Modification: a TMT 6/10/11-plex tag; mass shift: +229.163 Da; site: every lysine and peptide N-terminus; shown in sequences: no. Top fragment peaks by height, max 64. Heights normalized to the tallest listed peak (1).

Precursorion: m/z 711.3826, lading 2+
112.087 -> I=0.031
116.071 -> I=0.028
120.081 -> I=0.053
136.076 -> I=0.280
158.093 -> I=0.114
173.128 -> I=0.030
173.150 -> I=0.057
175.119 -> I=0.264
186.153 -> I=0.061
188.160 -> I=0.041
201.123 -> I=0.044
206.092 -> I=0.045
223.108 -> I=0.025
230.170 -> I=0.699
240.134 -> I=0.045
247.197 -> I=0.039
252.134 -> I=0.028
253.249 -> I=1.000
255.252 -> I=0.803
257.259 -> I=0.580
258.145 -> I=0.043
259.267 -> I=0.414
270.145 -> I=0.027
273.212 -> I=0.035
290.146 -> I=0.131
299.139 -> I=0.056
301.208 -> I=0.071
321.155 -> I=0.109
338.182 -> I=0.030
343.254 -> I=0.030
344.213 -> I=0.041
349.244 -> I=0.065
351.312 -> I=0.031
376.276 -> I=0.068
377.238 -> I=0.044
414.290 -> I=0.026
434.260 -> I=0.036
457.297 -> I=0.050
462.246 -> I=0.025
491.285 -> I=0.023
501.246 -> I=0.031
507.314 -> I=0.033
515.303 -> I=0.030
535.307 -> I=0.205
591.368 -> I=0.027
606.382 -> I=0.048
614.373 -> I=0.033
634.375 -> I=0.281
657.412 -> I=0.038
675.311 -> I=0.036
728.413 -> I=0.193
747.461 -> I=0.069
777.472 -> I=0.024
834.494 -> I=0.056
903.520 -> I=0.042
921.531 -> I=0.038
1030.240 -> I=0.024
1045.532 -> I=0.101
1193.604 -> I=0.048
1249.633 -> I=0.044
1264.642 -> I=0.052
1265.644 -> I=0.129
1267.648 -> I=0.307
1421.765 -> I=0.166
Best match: FGTVISSYYR
Confidence: near certain, 99%
Mods: only the fixed ones; Molecular formula: C64[13C]4H101N14[15N]O18; Monoisotopic mass: 1420.7554 Da; Mass error: -3.3 ppm; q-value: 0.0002; Protein's organism: Pisum sativum; Residues whose order the peaks leave open: none
Peak labels: 112.087 -> immonium R-NH3 | 120.081 -> immonium F | 136.076 -> immonium Y | 158.093 -> y1-NH3 | 175.119 -> y1 | 230.170 -> tag ion | 240.134 -> int(GTV-H2O) | 258.145 -> int(GTV) | 321.155 -> y2-NH3 | 338.182 -> y2 | 349.244 -> a1 | 377.238 -> b1 | 434.260 -> b2 | 501.246 -> y3 | 507.314 -> a3 | 535.307 -> b3 | 606.382 -> a4 | 634.375 -> b4 | 675.311 -> y5 | 747.461 -> b5 | 834.494 -> b6 | 903.520 -> b7-H2O | 921.531 -> b7 | 1045.532 -> y9 | 1421.765 -> precursor

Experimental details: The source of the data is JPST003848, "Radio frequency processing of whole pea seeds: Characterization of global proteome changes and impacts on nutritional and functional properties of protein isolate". The biological source of the sample is Lathyrus oleraceus subsp. oleraceus. Recorded for this sample: material: seed protein isolate. The protein sample was treated with trypsin for digestion. MS/MS acquired on Q Exactive.